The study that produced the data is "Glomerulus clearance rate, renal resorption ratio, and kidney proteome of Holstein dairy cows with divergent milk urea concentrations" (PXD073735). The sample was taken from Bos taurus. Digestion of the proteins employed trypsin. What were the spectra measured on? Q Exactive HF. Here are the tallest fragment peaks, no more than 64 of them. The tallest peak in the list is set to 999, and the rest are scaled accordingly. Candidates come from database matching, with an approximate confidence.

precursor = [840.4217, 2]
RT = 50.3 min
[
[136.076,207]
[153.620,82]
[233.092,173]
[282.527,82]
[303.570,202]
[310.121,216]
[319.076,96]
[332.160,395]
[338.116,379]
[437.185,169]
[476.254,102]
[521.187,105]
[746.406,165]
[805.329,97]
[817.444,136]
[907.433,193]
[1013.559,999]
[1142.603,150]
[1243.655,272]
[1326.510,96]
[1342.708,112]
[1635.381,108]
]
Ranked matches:
#1 YC[Propionamide]VTEPVAGSDVAGIK, 0.90
Molecular formula: C73H118N18O25S
Monoisotopic mass: 1678.8236 Da
Explained intensity: 62%
Bond coverage: 6 of 15
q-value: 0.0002
From protein: Medium-chain specific acyl-CoA dehydrogenase, mitochondrial (ACADM, Q3SZB4)
Protein positions: 158-173
Fragment ions: 1013.559 [y11]; 338.116 [b2]; 1243.655 [y13]; 310.121 [a2]; 136.076 [imm. Y]; 437.185 [b3]; 746.406 [y8]; 1142.603 [y12]; 817.444 [y9]; 1342.708 [y14]